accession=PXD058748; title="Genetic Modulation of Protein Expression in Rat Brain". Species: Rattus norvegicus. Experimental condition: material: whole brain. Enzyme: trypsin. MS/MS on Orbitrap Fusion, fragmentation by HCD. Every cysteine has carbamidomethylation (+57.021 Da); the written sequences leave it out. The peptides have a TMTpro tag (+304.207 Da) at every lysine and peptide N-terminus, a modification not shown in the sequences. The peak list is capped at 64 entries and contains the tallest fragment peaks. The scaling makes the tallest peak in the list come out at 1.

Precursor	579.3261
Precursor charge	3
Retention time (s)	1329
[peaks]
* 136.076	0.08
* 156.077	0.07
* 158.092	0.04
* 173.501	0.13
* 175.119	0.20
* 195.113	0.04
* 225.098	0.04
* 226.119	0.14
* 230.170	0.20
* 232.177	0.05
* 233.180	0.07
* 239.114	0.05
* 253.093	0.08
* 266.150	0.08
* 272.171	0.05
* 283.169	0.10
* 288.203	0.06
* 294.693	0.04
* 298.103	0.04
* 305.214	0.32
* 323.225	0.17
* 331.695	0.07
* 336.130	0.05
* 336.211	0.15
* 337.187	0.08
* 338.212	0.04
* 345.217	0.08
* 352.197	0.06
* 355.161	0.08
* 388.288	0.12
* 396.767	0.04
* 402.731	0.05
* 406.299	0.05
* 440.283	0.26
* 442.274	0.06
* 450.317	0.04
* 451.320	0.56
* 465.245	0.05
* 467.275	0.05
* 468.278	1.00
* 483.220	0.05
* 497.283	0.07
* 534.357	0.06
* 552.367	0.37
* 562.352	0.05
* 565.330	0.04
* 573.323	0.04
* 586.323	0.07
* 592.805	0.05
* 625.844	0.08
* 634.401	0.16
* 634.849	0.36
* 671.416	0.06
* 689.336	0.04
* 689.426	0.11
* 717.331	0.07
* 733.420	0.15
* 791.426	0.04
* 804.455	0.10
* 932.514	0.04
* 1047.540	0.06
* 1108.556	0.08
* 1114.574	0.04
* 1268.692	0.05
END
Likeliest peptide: YPPAAQDHTK
ID confidence: confident
Chemical formula: C66[13C]14H124N16[15N]4O22 | Monoisotopic mass: 1734.9550 Da | Share of listed intensity explained: 64% | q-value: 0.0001 | Observed mass: 1734.956 Da | Order not fixed by the main ion series: P3-A4
Fragment annotation: 136.076 = Y immonium, 195.113 = internal PP, 225.098 = internal DH-CO, 239.114 = internal HT, 253.093 = internal DH, 266.150 = internal PPA, 305.214 = whole tag, 336.211 = y3-H2O²⁺, 337.187 = internal PPAA, 345.217 = y3²⁺, 402.731 = y4²⁺, 440.283 = a1, 451.320 = y1, 465.245 = internal PPAAQ, 468.278 = b1, 483.220 = internal PAAQD, 534.357 = y2-H2O, 552.367 = y2, 565.330 = b2, 573.323 = p-H2O³⁺, 586.323 = y8²⁺, 592.805 = b8²⁺, 625.844 = y9-H2O²⁺, 634.849 = y9²⁺, 671.416 = y3-H2O, 689.426 = y3, 733.420 = b4, 804.455 = b5, 932.514 = b6, 1047.540 = b7, 1268.692 = y9